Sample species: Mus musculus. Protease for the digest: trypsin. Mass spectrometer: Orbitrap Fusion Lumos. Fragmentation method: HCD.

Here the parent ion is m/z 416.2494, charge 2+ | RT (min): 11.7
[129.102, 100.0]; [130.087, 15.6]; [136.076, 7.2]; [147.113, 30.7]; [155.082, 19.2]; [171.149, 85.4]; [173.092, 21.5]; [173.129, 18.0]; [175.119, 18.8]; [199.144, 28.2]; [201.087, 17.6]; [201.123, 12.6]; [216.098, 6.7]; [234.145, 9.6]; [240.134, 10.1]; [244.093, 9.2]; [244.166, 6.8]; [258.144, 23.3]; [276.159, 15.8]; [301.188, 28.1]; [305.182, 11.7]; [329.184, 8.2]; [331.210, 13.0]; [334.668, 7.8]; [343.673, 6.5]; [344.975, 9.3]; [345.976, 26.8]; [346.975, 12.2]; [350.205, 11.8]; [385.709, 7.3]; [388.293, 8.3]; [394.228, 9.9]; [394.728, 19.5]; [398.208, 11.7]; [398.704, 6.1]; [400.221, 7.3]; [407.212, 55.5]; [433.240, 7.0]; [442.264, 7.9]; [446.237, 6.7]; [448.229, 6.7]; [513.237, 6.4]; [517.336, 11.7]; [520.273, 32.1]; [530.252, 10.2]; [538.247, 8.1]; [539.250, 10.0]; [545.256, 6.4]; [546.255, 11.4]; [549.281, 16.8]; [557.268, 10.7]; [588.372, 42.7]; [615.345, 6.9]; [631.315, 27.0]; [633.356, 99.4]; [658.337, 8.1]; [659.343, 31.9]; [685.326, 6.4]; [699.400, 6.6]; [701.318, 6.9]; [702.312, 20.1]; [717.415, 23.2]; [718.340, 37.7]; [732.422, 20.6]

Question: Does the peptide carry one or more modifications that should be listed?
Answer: No reportable modification.

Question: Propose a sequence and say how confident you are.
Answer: VVLSQASK (very strong)

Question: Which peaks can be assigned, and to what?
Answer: 129.102 y(1)-18, 130.087 y(1)-17, 147.113 y(1), 171.149 a(2), 199.144 b(2), 234.145 y(2), 305.182 y(3), 329.184 internal LSQ, 400.221 internal LSQA, 433.240 y(4), 520.273 y(5), 615.345 y(6)-18, 633.356 y(6), 732.422 y(7)

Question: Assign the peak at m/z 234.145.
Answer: That peak, m/z 234.145, is y(2): the last 2 residues (SK), charge 1+.

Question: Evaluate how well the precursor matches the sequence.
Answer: Calculated m/z 416.2504 implies an error of -2.3 ppm.